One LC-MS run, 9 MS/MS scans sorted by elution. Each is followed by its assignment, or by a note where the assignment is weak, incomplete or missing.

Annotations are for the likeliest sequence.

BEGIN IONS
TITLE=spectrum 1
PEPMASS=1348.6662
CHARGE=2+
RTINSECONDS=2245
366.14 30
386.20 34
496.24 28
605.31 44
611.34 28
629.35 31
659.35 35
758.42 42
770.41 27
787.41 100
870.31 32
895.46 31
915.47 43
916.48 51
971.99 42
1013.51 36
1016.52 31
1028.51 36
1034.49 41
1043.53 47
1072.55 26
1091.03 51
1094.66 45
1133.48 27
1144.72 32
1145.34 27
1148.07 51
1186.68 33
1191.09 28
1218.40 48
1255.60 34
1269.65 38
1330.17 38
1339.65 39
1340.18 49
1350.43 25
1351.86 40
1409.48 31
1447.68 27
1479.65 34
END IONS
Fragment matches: y3-NH3 (386.20); b6-H2O (611.34); b6 (629.35); y5 (659.35); y6 (787.41); y7 (915.47); b9 (1013.51); y16++ (1034.49); y8 (1043.53); y17++ (1091.03); y19++ (1191.09); b11 (1269.65); parent-H2O++ (1339.65); parent-NH3++ (1340.18)
What it could be:
1) SDLSLIQQQQQQQQQQQQQQKQ	90%
Bond coverage: 9 of 21
Source protein: Protein FAM171B (FAM171B, Q6P995)
Protein's organism: Homo sapiens
Residues the ladder does not order: S1-L3, S4-L5, Q18-Q22

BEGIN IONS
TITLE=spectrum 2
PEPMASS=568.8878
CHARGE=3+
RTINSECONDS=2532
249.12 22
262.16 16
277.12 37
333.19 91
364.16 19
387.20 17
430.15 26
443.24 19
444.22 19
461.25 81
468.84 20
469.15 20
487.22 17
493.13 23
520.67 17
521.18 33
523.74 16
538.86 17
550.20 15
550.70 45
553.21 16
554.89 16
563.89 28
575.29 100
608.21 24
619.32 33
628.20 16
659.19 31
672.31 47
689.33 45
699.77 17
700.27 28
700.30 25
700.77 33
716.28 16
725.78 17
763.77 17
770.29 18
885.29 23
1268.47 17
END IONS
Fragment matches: a2 (249.12); y2 (262.16); b2 (277.12); y3 (333.19); b3 (364.16); y4-H2O (443.24); y4-NH3 (444.22); y4 (461.25); y9++ (523.74); y5 (575.29); b5 (659.19); y6-NH3 (672.31); y6 (689.33); y13-H2O++ (770.29); b7 (885.29)
What it could be:
1) FESLEPEMNNQASR plus an iron(III) ion in place of three protons (+52.911 Da), site not determined	90%
Source protein: Spectrin beta chain, non-erythrocytic 1 (SPTBN1, Q01082)
Protein's organism: Homo sapiens

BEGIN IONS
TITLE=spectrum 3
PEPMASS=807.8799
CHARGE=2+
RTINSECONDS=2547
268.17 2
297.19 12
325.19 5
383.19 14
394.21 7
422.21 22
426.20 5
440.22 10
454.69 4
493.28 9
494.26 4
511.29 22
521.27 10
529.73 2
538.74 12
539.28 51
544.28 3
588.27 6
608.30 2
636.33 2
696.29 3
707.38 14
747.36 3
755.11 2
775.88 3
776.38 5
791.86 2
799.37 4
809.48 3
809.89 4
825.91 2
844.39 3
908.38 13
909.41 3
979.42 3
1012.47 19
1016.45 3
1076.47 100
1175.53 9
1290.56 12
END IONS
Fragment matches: a4 (297.19); b4 (325.19); PGID internal (383.19); b5-H2O (422.21); b5 (440.22); y8++ (454.69); a6 (511.29); b6-H2O (521.27); y10-H2O++ (529.73); y10++ (538.74); b6 (539.28); y11++ (588.27); b7 (636.33); y6 (696.29); b8 (707.38); parent-CH4SO++ (775.88); parent-NH3++ (799.37); y8 (908.38); y9 (979.42); y10-CH4SO (1012.47); y10 (1076.47); y11 (1175.53); y12 (1290.56)
What it could be:
1) GPGIDVPAPDM(+15.99)STGER	90%
Bond coverage: 6 of 15
Source protein: Glutamate dehydrogenase 1, mitochondrial (GLUD1, P00367)
Protein's organism: Homo sapiens
Residues the ladder does not order: G1-I4, P9-D10, M11-R16

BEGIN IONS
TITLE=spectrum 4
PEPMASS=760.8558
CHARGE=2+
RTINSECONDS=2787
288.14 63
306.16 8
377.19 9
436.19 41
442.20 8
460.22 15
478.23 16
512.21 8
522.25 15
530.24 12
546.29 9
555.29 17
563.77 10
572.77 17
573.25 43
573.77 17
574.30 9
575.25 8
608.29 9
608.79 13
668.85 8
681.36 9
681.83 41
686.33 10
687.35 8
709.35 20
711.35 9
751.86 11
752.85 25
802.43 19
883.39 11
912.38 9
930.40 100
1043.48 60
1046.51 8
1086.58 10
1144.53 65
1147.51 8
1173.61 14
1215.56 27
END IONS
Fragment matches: b3-H2O (288.14); b4 (377.19); y3 (436.19); b5-H2O (460.22); b5 (478.23); y8++ (522.25); y9-H2O++ (563.77); y9++ (572.77); y4 (573.25); y10++ (608.29); y11++ (681.83); y5 (686.33); parent-H2O++ (751.86); y7-H2O (912.38); y7 (930.40); y8 (1043.48); y9 (1144.53); y10 (1215.56)
What it could be:
1) GTFATLS(+27.99)ELHC(+71.04)DK	90%
Bond coverage: 8 of 12
Source protein: Hemoglobin subunit beta (HBB, P68871)
Protein's organism: Homo sapiens
Residues the ladder does not order: G1-T2, S7-E8, C11-K13

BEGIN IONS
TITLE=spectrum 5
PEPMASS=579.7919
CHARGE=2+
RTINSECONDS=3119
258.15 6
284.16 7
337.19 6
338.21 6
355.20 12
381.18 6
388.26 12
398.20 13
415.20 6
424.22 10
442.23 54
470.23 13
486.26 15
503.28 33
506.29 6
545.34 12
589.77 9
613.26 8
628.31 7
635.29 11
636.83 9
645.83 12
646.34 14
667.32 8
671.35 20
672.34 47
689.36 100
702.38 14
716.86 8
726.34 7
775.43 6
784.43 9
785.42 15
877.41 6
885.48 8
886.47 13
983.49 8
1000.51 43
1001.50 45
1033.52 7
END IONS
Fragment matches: y2-NH3 (258.15); y3 (388.26); LWD internal (415.20); a5 (442.23); b5 (470.23); y4-NH3 (486.26); y4 (503.28); y5-H2O (671.35); y5-NH3 (672.34); y5 (689.36); y6-H2O (784.43); y6-NH3 (785.42); y7 (885.48); y8-NH3 (983.49); y8 (1000.51)
What it could be:
1) SADT(-18.01)LWDIQK	65%
2) SAD(-18.01)TLWDIQK	10%
Too few site-determining ions to place the modification firmly.

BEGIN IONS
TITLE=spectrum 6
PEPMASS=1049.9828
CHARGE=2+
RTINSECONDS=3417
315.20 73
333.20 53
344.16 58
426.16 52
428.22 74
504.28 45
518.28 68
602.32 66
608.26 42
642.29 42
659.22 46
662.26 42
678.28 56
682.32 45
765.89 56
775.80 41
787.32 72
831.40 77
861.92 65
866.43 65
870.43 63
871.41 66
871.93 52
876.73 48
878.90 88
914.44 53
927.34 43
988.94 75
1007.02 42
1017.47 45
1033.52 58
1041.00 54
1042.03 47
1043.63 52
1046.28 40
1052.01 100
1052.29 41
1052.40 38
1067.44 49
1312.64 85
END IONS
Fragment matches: b6 (659.22); b7 (787.32); y15-NH3++ (861.92); y15++ (870.43); y11 (1312.64)
What it could be:
1) (+27.99)-DTDPDSKPFSLQETYEAK	15%
2) DT(+27.99)DPDSKPFSLQETYEAK	10%
Too few site-determining ions to place the modification firmly.

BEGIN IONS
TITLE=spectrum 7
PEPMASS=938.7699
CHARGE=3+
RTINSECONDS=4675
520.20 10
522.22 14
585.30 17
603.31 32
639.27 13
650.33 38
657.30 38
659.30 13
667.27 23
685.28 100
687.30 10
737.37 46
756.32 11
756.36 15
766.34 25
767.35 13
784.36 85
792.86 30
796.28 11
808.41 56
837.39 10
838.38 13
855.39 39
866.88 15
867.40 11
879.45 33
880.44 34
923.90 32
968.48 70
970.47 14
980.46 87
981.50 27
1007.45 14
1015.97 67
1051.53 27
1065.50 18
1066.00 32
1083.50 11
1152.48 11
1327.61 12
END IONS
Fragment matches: DFEQ internal (520.20); b4 (522.22); y6 (650.33); a5 (657.30); b5-H2O (667.27); b5 (685.28); y7 (737.37); a6 (756.36); b6-H2O (766.34); b6 (784.36); y15++ (792.86); y8 (808.41); b7-H2O (837.39); b7-NH3 (838.38); b7 (855.39); y9 (879.45); y17++ (923.90); b8 (968.48); y18++ (980.46); y19-NH3++ (1007.45); y19++ (1015.97); y11 (1051.53); y20++ (1065.50); y20++ M+1 (1066.00); b9 (1083.50); y13 (1327.61)
What it could be:
1) EKLC(+47.98)YVALDFEQEM(+15.99)ATAASSSSLEK	70%

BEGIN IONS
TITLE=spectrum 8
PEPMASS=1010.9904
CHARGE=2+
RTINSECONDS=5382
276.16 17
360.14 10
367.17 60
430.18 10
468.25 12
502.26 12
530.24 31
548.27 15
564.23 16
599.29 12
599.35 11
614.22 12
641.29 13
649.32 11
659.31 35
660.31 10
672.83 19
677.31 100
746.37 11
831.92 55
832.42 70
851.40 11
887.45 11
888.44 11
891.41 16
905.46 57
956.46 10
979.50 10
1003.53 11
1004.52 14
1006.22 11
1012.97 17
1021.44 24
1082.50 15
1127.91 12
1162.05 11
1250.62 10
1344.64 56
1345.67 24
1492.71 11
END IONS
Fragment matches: TEE internal (360.14); y3 (367.17); b5 (530.24); a6 (649.32); b6-H2O (659.31); y11++ (672.83); b6 (677.31); y12++ (746.37); b8 (887.45); y8 (1021.44); y11 (1344.64)
What it could be:
1) LGTEEFPLIDQTFYPNH	85%
Bond coverage: 5 of 16
Source protein: Synapsin-1 (SYN1, P17600)
Protein's organism: Homo sapiens
Residues the ladder does not order: L1-E5, P7-L8, D10-Y14, P15-H17

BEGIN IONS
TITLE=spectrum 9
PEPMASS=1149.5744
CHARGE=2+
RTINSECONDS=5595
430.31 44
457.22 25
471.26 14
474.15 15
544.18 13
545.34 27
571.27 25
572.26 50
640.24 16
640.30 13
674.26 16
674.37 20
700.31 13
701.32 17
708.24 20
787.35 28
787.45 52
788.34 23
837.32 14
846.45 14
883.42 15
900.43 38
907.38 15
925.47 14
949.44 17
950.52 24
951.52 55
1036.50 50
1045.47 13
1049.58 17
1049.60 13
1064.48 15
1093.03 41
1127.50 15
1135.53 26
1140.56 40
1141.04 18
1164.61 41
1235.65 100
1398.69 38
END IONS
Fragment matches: y4 (430.31); b4 (457.22); y5 (545.34); b5 (572.26); y6 (674.37); b6 (700.31); b7 (787.35); y7 (787.45); b8-NH3 (883.42); b8 (900.43); y8 (950.52); y18++ (1036.50); b9-H2O (1045.47); y9 (1049.58); y19++ (1093.03); parent-H2O++ (1140.56); parent-NH3++ (1141.04); y10 (1164.61); y11 (1235.65); y12 (1398.69)
What it could be:
1) IIN(+0.98)DDQSLYADVYLEDGLIK	85%
2) IINDDQ(+0.98)SLYADVYLEDGLIK	10%
Too few site-determining ions to place the modification firmly.
Bond coverage: 15 of 19
Source protein: Dihydropyrimidinase-related protein 1 (CRMP1, Q14194)
Protein's organism: Homo sapiens
Residues the ladder does not order: N3-D4, G17-K20

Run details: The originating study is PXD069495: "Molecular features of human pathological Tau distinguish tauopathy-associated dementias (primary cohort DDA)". The sample was taken from Homo sapiens. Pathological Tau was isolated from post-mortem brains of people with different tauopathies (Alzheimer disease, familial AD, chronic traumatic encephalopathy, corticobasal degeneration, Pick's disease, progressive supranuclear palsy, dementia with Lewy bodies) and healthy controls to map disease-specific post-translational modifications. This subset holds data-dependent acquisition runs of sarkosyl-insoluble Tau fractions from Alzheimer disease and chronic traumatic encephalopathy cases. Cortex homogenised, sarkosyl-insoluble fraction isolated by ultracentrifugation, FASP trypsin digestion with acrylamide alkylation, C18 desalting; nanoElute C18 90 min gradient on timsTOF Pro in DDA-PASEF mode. Sample details: material: cerebral cortex; clinical group: chronic traumatic encephalopathy; extract: sarkosyl-insoluble fraction. enzyme=trypsin. Acquired on timsTOF Pro.